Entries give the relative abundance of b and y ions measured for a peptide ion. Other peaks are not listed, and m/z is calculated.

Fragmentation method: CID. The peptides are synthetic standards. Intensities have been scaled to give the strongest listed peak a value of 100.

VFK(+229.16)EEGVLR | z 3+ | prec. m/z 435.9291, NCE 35
picco 175.119 int. 8 [y1], picco 247.144 int. 17 [b2], picco 288.203 int. 8 [y2], picco 302.705 int. 25 [b3^2+],
picco 351.693 int. 1 [y6^2+], picco 367.226 int. 16 [b4^2+], picco 387.271 int. 5 [y3], picco 444.293 int. 57 [y4],
picco 460.258 int. 2 [b6^2+], picco 509.792 int. 4 [b7^2+], picco 530.322 int. 100 [y7^2+], picco 566.334 int. 4 [b8^2+],
picco 573.336 int. 24 [y5], picco 603.856 int. 17 [y8^2+], picco 604.402 int. 15 [b3], picco 702.378 int. 11 [y6]

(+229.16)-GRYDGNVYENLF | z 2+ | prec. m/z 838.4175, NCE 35
picco 443.293 int. 2 [b2], picco 446.727 int. 3 [b6^2+], picco 496.262 int. 5 [b7^2+], picco 577.793 int. 13 [b8^2+],
picco 606.356 int. 1 [b3], picco 642.315 int. 32 [b9^2+], picco 685.319 int. 8 [y5], picco 699.336 int. 100 [b10^2+],
picco 721.383 int. 46 [b4], picco 755.878 int. 57 [b11^2+], picco 778.405 int. 2 [b5], picco 892.447 int. 4 [b6],
picco 955.452 int. 3 [y8], picco 991.516 int. 9 [b7], picco 1154.579 int. 7 [b8], picco 1283.622 int. 8 [b9],
picco 1397.665 int. 5 [b10]

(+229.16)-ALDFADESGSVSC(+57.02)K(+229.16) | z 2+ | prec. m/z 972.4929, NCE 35
picco 301.207 int. 9 [b1], picco 376.276 int. 10 [y1], picco 414.291 int. 13 [b2], picco 529.318 int. 99 [b3],
picco 536.306 int. 11 [y2], picco 623.338 int. 36 [y3], picco 634.803 int. 2 [y10^2+], picco 676.387 int. 21 [b4],
picco 722.407 int. 11 [y4], picco 747.424 int. 18 [b5], picco 765.851 int. 2 [y12^2+], picco 809.439 int. 10 [y5],
picco 862.451 int. 100 [b6], picco 866.460 int. 24 [y6], picco 953.492 int. 33 [y7], picco 991.493 int. 19 [b7],
picco 1078.525 int. 11 [b8], picco 1082.535 int. 75 [y8], picco 1135.547 int. 6 [b9], picco 1197.562 int. 26 [y9],
picco 1222.579 int. 9 [b10], picco 1268.599 int. 21 [y10], picco 1321.647 int. 8 [b11], picco 1408.679 int. 5 [b12],
picco 1415.667 int. 64 [y11], picco 1530.694 int. 13 [y12], picco 1568.710 int. 2 [b13], picco 1643.778 int. 9 [y13]